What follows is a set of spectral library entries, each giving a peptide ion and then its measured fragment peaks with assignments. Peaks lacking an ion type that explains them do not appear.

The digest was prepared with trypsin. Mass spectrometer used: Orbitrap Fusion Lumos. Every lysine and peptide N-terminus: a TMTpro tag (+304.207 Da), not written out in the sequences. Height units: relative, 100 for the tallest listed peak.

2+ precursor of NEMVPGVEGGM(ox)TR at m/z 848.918
```text
    [175.118:4.8] y1
    [276.166:3.0] y2
    [419.257:2.6] b1
    [473.247:7.1] y5-64
    [548.299:8.6] b2
    [679.338:16.5] b3
    [750.415:7.5] a4
    [778.408:21.2] b4
    [816.919:100.0] precursor-64^2+
    [855.430:23.4] y9-64
    [919.428:4.0] y9
    [932.479:3.7] b6
    [954.496:4.7] y10-64
    [1085.537:3.6] y11-64
```
Confidence: 0.99